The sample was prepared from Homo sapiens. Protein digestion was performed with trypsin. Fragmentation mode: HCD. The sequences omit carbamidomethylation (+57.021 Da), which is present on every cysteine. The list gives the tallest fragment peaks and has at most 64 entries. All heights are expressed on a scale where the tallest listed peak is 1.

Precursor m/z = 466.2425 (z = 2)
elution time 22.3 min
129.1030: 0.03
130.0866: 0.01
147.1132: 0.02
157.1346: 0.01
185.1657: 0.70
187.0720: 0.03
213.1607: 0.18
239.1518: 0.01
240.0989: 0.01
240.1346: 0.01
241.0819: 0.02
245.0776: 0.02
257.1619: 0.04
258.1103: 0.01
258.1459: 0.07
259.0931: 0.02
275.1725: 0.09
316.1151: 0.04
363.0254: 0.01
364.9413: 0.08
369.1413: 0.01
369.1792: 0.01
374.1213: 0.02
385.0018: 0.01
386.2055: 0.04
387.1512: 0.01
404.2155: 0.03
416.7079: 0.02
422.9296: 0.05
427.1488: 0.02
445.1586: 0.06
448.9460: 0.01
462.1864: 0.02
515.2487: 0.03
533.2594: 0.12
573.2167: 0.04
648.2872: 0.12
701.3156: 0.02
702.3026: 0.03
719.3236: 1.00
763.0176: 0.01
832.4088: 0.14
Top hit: VIADEEQK (0.99)
PTMs: none; Matched intensity: 91%; Cleavages seen: 7 of 7; Protein: Tripartite motif-containing protein 44 (TRIM44, Q96DX7); Location: 269-276; Organism: Homo sapiens
Ion assignments:
- y1, 147.1132
- y2, 275.1725
- y3, 404.2155
- y4, 533.2594
- y5, 648.2872
- y6, 719.3236
- y7, 832.4088
- y7^2, 416.7079
- b2, 213.1607
- y1-H2O, 129.1030
- y1-NH3, 130.0866
- y2-H2O, 257.1619
- y2-NH3, 258.1459
- y3-H2O, 386.2055
- y4-H2O, 515.2487
- y6-H2O, 701.3156
- y6-NH3, 702.3026
- a2, 185.1657
- int. AD, 187.0720
- int. EQ-H2O, 240.0989
- int. EE-H2O, 241.0819
- int. DE, 245.0776
- int. EQ, 258.1103
- int. EE, 259.0931
- int. ADE, 316.1151
- int. EEQ-H2O, 369.1413
- int. DEE, 374.1213
- int. EEQ, 387.1512
- int. ADEE, 445.1586